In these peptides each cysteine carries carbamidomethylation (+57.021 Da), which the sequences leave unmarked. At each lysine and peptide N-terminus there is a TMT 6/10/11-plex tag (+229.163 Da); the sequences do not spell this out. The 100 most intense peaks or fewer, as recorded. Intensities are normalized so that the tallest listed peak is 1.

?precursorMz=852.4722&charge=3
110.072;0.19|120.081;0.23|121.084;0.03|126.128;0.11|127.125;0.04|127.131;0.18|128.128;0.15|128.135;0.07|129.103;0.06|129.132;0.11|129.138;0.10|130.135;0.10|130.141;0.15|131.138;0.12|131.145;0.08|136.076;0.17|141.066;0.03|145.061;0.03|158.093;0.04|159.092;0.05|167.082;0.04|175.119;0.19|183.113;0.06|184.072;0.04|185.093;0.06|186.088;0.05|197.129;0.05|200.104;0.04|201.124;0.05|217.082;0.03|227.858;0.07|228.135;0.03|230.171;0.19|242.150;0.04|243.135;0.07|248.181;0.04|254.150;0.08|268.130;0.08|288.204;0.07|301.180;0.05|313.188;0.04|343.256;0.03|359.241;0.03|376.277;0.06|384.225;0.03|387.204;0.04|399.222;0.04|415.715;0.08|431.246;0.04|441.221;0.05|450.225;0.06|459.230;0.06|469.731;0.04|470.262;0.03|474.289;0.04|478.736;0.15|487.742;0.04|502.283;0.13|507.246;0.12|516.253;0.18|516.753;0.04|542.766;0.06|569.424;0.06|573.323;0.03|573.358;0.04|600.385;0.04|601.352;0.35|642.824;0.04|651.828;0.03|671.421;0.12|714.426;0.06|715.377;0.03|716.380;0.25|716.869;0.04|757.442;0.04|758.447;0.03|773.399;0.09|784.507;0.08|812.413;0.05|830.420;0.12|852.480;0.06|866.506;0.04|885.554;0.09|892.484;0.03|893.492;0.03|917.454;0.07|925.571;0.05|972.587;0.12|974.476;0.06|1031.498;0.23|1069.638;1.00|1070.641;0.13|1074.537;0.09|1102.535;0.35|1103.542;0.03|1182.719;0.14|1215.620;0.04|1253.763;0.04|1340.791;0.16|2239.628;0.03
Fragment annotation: 175.119: y1 +R; 288.204: y2 +L; 359.241: y3 +A; 600.385: y5 +QL; 671.421: y6 +A; 784.507: y7 +L; 885.554: y8 +T; 972.587: y9 +S; 1069.638: y10 +P; 1182.719: y11 +L; 1253.763: y12 +A; 1340.791: y13 +S; 431.246: b2 +SN; 502.283: b3 +A; 601.352: b4 +V; 716.380: b5 +N[Deamidated]; 773.399: b6 +G; 830.420: b7 +G; 917.454: b8 +S; 974.476: b9 +G; 1031.498: b10 +G; 1102.535: b11 +A; 1215.620: b12 +I; 158.093: y1-NH3; 812.413: b7-H2O; 474.289: a3; 573.358: a4; 1074.537: a11; 145.061: int GS; 167.082: int PS-H2O; 183.113: int IS-H2O; 185.093: int PS; 186.088: int NA; 200.104: int AQ; 201.124: int IS; 242.150: int QL; 313.188: int LAQ; 384.225: int AQLA; 399.222: int LPST; 470.262: int PSTLA; 230.171: tag ion; 126.128: reporter ion; 127.125: reporter ion; 127.131: reporter ion; 128.128: reporter ion; 128.135: reporter ion; 129.132: reporter ion; 129.138: reporter ion; 130.135: reporter ion; 130.141: reporter ion; 131.138: reporter ion; 131.145: reporter ion; 1070.641: y10 isotope; 1103.542: b11 isotope
Candidate: SNAVN[Deamidated]GGSGGAISALPSTLAQLALR
Est. probability: 99%
Competing matches: none close
Modifications: deamidation on N5 | Calculated monoisotopic mass: 2554.3918 Da | Precursor error: +1.2 ppm | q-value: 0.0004 | Measured neutral mass: 2554.395 Da | Stretches of unproven order: S1-N2, Q21-L22

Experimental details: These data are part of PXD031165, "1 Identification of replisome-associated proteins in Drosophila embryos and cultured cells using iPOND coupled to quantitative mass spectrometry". Organism: Drosophila melanogaster. The peptides come from proteins digested with trypsin. The data were collected using HCD fragmentation.